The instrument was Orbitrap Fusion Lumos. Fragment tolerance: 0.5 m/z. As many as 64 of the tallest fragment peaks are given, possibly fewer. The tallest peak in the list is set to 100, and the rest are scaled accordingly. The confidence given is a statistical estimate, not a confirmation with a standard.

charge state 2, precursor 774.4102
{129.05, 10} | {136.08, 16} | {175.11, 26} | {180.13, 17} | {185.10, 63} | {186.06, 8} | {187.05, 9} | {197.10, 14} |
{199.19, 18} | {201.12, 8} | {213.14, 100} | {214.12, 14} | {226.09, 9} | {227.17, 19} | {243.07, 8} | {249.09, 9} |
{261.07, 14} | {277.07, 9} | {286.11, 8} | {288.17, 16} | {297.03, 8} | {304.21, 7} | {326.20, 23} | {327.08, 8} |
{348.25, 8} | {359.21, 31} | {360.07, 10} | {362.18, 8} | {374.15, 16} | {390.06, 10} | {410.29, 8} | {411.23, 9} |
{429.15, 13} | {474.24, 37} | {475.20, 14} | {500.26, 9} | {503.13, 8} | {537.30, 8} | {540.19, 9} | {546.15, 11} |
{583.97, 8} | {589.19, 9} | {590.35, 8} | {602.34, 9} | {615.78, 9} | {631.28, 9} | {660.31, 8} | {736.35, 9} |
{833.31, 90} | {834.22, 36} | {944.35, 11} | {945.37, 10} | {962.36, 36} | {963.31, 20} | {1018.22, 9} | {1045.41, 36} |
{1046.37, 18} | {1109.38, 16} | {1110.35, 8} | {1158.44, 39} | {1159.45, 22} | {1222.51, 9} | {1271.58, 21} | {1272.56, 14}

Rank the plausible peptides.
LVILM(+15.99)EPFDDALR
Probability: 99%

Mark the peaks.
175.11 y1, 185.10 a2, 213.14 b2, 288.17 y2, 326.20 b3, 359.21 y3, 360.07 y3 13C, 411.23 a4, 474.24 y4, 475.20 y4 13C, 589.19 y5, 736.35 y6, 833.31 y7, 834.22 y7 13C, 962.36 y8, 963.31 y8 13C, 1109.38 y9, 1110.35 y9 13C, 1222.51 y10

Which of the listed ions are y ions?
y1, y2, y3, y4, y5, y6, y7, y8, y9 and y10.

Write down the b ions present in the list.
b2 and b3.

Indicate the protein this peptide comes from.
Long-chain-fatty-acid--CoA ligase 6 (Acsl6, P33124), residues 223 to 235.

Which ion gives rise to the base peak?
m/z 213.14 is labelled b2, which refers to the first 2 residues (LV), charge 1+.